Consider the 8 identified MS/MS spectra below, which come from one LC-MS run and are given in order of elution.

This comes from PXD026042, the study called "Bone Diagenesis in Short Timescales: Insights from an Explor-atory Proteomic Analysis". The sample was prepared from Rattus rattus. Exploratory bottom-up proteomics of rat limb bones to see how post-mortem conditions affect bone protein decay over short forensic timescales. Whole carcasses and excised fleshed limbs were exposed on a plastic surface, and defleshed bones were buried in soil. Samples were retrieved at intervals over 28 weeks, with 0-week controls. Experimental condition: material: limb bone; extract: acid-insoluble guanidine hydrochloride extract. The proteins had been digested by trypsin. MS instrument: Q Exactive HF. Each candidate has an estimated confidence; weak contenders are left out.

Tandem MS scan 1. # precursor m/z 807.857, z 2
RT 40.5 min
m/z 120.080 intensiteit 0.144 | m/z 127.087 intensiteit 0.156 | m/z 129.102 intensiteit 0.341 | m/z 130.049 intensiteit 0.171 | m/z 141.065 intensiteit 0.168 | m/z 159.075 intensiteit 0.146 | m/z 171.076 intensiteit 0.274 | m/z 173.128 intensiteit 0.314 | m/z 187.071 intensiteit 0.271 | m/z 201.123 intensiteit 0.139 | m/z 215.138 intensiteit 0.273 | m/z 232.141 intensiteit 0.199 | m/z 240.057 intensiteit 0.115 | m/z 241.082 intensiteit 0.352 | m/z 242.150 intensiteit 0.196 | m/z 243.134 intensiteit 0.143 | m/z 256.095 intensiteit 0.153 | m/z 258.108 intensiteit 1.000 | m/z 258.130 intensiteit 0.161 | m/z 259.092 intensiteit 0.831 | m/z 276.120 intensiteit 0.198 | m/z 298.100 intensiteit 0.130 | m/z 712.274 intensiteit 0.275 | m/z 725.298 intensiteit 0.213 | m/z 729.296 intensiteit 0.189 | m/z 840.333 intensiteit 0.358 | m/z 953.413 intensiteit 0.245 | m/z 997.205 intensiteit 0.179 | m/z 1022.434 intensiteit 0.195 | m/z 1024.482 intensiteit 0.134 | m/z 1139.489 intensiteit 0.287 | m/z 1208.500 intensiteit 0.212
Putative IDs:
1. GELDC[Carbamidomethyl]HQLADSLQE (confidence 0.90)
PTMs: carbamidomethylation on C5 | Intensity explained: 64% | Measured neutral mass: 1613.699 Da
Interpreted peaks: y(1)-H2O = 130.049, a(2) = 159.075, SL-CO internal = 173.128, b(2) = 187.071, SL internal = 201.123, EL-CO internal = 215.138, QL internal = 242.150, EL internal = 243.134, y(2)-H2O = 258.108, y(2)-NH3 = 259.092, y(2) = 276.120, C[Carbamidomethyl]H internal = 298.100, b(6) = 712.274, b(7) = 840.333, b(8) = 953.413, b(10) = 1139.489, b(11)-H2O = 1208.500

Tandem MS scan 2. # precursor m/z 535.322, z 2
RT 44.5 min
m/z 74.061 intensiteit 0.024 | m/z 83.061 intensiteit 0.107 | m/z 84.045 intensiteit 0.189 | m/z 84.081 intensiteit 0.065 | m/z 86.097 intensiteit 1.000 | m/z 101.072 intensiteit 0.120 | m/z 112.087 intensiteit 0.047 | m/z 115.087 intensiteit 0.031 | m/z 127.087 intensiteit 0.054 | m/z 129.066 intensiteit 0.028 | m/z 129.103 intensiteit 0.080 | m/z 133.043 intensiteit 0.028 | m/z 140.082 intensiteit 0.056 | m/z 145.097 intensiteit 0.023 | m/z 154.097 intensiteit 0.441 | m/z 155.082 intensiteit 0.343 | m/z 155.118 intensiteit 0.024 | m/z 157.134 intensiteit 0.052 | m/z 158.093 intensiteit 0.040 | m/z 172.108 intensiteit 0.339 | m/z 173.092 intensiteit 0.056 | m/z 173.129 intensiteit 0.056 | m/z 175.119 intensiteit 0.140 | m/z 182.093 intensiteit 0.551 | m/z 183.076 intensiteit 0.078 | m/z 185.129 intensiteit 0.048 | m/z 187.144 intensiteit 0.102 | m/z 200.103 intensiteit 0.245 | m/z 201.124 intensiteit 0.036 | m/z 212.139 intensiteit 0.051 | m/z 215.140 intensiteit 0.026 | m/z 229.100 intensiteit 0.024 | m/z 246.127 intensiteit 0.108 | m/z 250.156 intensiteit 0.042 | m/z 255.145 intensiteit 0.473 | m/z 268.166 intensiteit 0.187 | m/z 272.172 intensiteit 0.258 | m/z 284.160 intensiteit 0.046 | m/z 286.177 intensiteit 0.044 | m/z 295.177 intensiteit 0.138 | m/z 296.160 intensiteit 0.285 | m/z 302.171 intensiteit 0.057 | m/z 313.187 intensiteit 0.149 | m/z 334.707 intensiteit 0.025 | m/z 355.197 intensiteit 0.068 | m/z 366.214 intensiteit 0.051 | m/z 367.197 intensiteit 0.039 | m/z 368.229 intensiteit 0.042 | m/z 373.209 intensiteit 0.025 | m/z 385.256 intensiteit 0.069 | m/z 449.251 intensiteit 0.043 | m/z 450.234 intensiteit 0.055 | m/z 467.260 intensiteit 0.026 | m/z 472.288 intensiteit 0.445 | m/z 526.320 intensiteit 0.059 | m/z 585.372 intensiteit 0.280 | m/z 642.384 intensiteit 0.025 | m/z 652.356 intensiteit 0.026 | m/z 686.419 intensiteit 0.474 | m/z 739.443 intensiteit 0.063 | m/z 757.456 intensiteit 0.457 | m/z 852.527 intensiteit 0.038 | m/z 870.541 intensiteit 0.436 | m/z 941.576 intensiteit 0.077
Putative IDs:
1. QALATISLPR (confidence 0.99)
PTMs: none | Intensity explained: 85% | Measured neutral mass: 1068.629 Da
Interpreted peaks: imm T = 74.061, imm Q-NH3 = 84.045, imm L/I = 86.097, a(1) = 101.072, imm R-NH3 = 112.087, AT-CO internal = 145.097, AT-H2O internal = 155.082, AL-CO internal = 157.134, y(1)-NH3 = 158.093, a(2) = 172.108, AT internal = 173.092, IS-CO internal = 173.129, y(1) = 175.119, b(2)-H2O = 182.093, b(2)-NH3 = 183.076, AL internal = 185.129, TI-CO internal = 187.144, b(2) = 200.103, IS internal = 201.124, TI internal = 215.140, y(2)-NH3 = 255.145, LAT-H2O internal = 268.166, y(2) = 272.172, TIS-H2O internal = 284.160, LAT internal = 286.177, b(3)-H2O = 295.177, b(3)-NH3 = 296.160, TIS internal = 302.171, b(3) = 313.187, y(6)-H2O(2+) = 334.707, b(4)-H2O = 366.214, b(4)-NH3 = 367.197, y(3)-NH3 = 368.229, ATIS internal = 373.209, y(3) = 385.256, b(5)-H2O = 467.260, y(4) = 472.288, precursor-H2O(2+) = 526.320, y(5) = 585.372, y(6) = 686.419, y(7)-H2O = 739.443, y(7) = 757.456, y(8)-H2O = 852.527, y(8) = 870.541, y(9) = 941.576

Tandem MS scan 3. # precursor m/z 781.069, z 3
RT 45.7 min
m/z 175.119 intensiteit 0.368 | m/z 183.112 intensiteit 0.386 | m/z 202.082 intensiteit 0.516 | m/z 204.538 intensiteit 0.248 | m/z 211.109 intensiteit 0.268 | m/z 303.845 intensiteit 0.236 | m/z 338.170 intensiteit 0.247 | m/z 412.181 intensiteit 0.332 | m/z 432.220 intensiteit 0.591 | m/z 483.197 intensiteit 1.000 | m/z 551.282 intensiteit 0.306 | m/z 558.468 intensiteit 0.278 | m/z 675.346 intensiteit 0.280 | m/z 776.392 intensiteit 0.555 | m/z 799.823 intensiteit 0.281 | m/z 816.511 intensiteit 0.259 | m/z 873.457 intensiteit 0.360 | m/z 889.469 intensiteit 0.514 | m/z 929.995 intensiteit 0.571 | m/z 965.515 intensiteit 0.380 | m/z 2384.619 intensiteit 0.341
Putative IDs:
1. [Gln->pyro-Glu]-QVSNAIVRFPNDQLTKDQER (confidence 0.90)
PTMs: cyclisation to pyroglutamate on the N-terminus | Intensity explained: 65% | Measured neutral mass: 2340.185 Da
Interpreted peaks: y(1) = 175.119, a(2) = 183.112, SN internal = 202.082, b(2) = 211.109, y(5)(2+) = 338.170, b(4) = 412.181, y(3) = 432.220, y(5) = 675.346, y(6) = 776.392, y(14)(2+) = 873.457, y(7) = 889.469, y(15)(2+) = 929.995, y(16)(2+) = 965.515

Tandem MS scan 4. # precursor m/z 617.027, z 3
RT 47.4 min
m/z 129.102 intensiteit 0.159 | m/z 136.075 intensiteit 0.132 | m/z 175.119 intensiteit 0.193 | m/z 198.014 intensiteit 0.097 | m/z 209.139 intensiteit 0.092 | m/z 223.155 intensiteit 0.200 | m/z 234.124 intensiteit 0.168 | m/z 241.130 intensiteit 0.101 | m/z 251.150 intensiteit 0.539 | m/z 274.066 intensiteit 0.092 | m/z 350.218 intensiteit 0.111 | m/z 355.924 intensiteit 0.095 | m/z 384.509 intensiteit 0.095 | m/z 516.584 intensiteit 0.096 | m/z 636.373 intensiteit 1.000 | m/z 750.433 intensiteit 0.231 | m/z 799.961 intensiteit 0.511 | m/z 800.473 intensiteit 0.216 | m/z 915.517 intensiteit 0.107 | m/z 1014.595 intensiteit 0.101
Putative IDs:
1. LHVLDTRVVELTQGLR (confidence 0.90)
PTMs: none | Intensity explained: 69% | Measured neutral mass: 1848.059 Da
Interpreted peaks: y(1) = 175.119, a(2) = 223.155, b(2) = 251.150, b(3) = 350.218, y(11)(2+) = 636.373, y(13)(2+) = 750.433, y(14)(2+) = 799.961, y(8) = 915.517, y(9) = 1014.595

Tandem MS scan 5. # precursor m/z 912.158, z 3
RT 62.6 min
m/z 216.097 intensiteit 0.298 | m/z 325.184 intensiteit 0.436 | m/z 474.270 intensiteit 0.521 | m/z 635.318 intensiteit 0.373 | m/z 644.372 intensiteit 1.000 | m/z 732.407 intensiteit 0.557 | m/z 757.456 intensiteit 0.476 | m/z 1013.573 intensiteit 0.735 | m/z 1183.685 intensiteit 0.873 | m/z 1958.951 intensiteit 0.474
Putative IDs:
1. KGSQAFLVSVYNEQGIQQLGLELGR (confidence 0.90)
PTMs: none | Intensity explained: 78% | Measured neutral mass: 2733.452 Da
Interpreted peaks: SQ internal = 216.097, y(4) = 474.270, y(6) = 644.372, b(7) = 732.407, y(7) = 757.456, y(9) = 1013.573, y(11) = 1183.685

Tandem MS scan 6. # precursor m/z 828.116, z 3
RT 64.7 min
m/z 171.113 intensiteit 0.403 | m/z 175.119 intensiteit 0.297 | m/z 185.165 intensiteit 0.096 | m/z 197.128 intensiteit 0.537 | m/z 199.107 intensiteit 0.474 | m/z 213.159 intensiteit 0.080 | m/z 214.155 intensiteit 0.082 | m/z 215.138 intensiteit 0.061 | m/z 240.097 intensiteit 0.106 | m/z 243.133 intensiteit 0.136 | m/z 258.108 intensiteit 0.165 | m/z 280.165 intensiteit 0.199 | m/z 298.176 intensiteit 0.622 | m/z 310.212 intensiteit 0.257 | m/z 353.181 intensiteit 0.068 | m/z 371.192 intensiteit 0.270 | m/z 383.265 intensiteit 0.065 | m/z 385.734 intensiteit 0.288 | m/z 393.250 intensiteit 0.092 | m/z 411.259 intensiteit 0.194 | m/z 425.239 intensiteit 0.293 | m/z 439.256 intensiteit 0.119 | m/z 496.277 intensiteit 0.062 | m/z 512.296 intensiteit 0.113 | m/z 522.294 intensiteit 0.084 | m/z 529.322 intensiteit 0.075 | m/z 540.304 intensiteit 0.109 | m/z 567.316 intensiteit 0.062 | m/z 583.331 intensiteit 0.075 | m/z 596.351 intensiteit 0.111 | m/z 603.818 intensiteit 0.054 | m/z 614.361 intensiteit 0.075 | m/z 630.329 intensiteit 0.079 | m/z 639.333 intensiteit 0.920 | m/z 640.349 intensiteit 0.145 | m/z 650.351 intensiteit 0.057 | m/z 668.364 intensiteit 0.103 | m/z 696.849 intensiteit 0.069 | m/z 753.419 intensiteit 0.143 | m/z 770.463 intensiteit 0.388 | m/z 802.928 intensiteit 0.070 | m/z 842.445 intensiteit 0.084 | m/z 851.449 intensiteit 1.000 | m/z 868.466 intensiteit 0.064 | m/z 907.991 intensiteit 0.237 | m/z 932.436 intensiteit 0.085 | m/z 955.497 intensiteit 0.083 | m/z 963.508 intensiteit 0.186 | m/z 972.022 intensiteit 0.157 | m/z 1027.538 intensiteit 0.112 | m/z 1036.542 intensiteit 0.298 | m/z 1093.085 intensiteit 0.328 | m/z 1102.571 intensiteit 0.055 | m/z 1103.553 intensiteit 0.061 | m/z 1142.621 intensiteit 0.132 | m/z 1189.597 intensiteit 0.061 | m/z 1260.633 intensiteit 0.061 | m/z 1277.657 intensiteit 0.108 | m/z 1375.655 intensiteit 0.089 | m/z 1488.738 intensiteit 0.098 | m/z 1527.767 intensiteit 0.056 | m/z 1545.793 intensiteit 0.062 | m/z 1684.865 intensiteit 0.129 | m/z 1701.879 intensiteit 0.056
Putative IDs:
1. TPVLEQLPVLDASFSDLGAPTRR (confidence 0.99)
PTMs: none | Intensity explained: 94% | Measured neutral mass: 2481.326 Da
Interpreted peaks: a(2) = 171.113, y(1) = 175.119, VL-CO internal = 185.165, PV internal = 197.128, b(2) = 199.107, VL internal = 213.159, LE-CO internal = 215.138, EQ-H2O internal = 240.097, LE internal = 243.133, EQ internal = 258.108, b(3)-H2O = 280.165, b(3) = 298.176, PVL internal = 310.212, LEQ-H2O internal = 353.181, LEQ internal = 371.192, a(4) = 383.265, y(7)(2+) = 385.734, b(4)-H2O = 393.250, b(4) = 411.259, PVLD internal = 425.239, PVLE internal = 439.256, PVLDA internal = 496.277, y(4)-NH3 = 512.296, b(5)-H2O = 522.294, y(4) = 529.322, b(5) = 540.304, PVLEQ internal = 567.316, y(5)-NH3 = 583.331, y(11)(2+) = 603.818, y(12)-H2O(2+) = 630.329, y(12)(2+) = 639.333, y(6)-NH3 = 640.349, b(6)-H2O = 650.351, b(6) = 668.364, y(13)(2+) = 696.849, y(7) = 770.463, y(15)(2+) = 802.928, y(16)-H2O(2+) = 842.445, y(16)(2+) = 851.449, y(8)-NH3 = 868.466, y(17)(2+) = 907.991, y(9)-NH3 = 955.497, y(18)-NH3(2+) = 963.508, y(18)(2+) = 972.022, y(19)-H2O(2+) = 1027.538, y(19)(2+) = 1036.542, y(20)(2+) = 1093.085, y(10)-NH3 = 1102.571, y(21)(2+) = 1142.621, y(11)-NH3 = 1189.597, y(12)-NH3 = 1260.633, y(12) = 1277.657, y(13)-NH3 = 1375.655, y(14)-NH3 = 1488.738, y(16)-NH3 = 1684.865, y(16) = 1701.879

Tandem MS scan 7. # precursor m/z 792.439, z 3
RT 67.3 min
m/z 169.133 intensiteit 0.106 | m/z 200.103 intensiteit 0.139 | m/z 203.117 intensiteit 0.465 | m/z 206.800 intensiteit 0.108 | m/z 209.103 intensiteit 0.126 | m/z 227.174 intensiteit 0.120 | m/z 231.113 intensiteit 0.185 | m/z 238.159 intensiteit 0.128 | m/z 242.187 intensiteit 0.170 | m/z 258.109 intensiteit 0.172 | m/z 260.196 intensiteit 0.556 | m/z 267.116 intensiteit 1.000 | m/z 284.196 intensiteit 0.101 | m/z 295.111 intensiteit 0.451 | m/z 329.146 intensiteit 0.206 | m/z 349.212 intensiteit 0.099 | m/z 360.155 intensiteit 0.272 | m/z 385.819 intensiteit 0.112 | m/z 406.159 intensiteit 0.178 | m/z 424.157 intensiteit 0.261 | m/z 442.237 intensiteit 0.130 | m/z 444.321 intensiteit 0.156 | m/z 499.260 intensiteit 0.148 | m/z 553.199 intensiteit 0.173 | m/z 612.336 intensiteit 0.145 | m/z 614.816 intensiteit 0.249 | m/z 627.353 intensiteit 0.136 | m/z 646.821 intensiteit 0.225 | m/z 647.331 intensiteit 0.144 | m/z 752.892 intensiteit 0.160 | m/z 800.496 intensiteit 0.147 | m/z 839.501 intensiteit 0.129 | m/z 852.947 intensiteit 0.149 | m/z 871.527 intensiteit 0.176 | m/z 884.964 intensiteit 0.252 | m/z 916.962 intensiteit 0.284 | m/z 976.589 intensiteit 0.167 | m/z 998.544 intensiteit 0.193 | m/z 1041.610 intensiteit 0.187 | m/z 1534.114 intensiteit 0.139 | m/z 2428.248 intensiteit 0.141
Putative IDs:
1. M[Oxidation]FEELKNRLDVLAQEVALLK (confidence 0.90)
PTMs: oxidation on M1 | Intensity explained: 63% | Measured neutral mass: 2374.295 Da
Interpreted peaks: AQ internal = 200.103, LL internal = 227.174, b(2)-CH4SO = 231.113, y(2)-H2O = 242.187, QE internal = 258.109, y(2) = 260.196, a(2) = 267.116, VLA internal = 284.196, b(2) = 295.111, AQE internal = 329.146, b(3)-CH4SO = 360.155, FEE internal = 406.159, b(3) = 424.157, y(4) = 444.321, NRLD internal = 499.260, b(4) = 553.199, b(10)(2+) = 646.821, b(12)(2+) = 752.892, y(7) = 800.496, y(8) = 871.527, b(15)(2+) = 916.962, y(17)(2+) = 976.589

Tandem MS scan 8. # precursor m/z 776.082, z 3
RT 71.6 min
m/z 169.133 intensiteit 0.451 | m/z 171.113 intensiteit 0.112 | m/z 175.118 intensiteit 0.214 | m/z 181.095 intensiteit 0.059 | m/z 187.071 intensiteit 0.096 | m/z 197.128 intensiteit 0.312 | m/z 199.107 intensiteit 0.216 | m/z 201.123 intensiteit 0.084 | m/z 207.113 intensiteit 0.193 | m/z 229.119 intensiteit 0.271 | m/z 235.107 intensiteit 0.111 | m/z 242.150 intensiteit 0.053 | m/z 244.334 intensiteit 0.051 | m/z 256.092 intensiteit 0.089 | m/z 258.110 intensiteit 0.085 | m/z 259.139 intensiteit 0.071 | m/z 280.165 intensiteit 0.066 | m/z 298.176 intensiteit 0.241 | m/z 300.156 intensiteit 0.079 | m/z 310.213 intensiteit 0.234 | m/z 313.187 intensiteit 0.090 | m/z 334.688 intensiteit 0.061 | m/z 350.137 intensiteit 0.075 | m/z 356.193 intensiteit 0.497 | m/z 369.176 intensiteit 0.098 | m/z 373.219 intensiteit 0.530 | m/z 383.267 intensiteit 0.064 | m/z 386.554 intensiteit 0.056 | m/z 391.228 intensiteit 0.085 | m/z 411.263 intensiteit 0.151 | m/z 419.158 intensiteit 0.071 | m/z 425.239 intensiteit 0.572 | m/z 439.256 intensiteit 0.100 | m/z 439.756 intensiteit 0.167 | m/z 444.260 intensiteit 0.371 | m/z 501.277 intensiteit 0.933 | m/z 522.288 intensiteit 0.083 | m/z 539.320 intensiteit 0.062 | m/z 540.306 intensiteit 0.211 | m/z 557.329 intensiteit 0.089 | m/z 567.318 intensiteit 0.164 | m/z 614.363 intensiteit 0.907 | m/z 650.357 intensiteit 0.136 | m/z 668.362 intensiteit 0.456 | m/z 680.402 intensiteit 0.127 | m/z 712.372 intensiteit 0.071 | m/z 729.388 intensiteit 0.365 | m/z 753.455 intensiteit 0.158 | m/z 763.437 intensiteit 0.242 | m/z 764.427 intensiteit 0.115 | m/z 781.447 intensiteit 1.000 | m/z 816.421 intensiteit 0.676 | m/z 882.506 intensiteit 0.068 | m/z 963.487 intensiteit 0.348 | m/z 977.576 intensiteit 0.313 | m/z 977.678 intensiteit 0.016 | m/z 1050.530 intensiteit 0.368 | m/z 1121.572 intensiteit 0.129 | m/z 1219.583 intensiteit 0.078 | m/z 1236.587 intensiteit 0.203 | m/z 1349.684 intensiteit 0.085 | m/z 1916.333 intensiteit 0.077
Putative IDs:
1. TPVLEQLPVLDASFSDLGAPTR (confidence 0.99)
PTMs: none | Intensity explained: 91% | Measured neutral mass: 2325.224 Da
Interpreted peaks: PV-CO internal = 169.133, a(2) = 171.113, y(1) = 175.118, b(2)-H2O = 181.095, DA internal = 187.071, PV internal = 197.128, b(2) = 199.107, LD-CO internal = 201.123, SF-CO internal = 207.113, LD internal = 229.119, SF internal = 235.107, QL internal = 242.150, EQ internal = 258.110, y(2)-NH3 = 259.139, b(3)-H2O = 280.165, b(3) = 298.176, LDA internal = 300.156, PVL internal = 310.213, FSD internal = 350.137, y(3)-NH3 = 356.193, y(3) = 373.219, a(4) = 383.267, b(4) = 411.263, PVLD internal = 425.239, PVLE internal = 439.256, y(4) = 444.260, y(5) = 501.277, b(5)-H2O = 522.288, b(5) = 540.306, PVLEQ internal = 567.318, y(6) = 614.363, b(6)-H2O = 650.357, b(6) = 668.362, PVLEQL internal = 680.402, y(7)-NH3 = 712.372, y(7) = 729.388, a(7) = 753.455, b(7)-H2O = 763.437, b(7)-NH3 = 764.427, b(7) = 781.447, y(8) = 816.421, y(9) = 963.487, b(9) = 977.576, y(10) = 1050.530, y(11) = 1121.572, y(12) = 1236.587, y(13) = 1349.684